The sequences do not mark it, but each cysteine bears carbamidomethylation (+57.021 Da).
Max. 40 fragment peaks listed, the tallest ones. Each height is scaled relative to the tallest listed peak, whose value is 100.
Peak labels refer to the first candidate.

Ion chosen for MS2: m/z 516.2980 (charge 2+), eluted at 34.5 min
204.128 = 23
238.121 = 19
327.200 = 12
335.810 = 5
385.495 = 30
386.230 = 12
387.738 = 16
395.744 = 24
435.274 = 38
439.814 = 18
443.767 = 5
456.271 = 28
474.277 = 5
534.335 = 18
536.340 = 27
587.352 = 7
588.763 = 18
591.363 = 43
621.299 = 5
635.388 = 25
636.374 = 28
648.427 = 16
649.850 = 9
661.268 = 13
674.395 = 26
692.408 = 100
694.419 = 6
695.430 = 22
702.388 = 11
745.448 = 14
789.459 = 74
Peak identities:
386.23	y(7)-H2O++
435.27	y(3)
534.34	y(4)
635.39	y(5)
674.40	y(6)-H2O
692.41	y(6)
789.46	y(7)
Likeliest peptide: ELPGTVFLR (0.99)
Calculated monoisotopic mass: 1030.5811 Da
Precursor error: +0.3 ppm
Explained intensity: 42%
Bonds covered: 5 of 8
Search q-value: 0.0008
Observed mass: 1030.581 Da

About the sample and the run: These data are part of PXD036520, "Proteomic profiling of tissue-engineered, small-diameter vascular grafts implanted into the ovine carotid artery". Organism of origin: Ovis aries. Protease used: trypsin. Acquired on timsTOF Pro.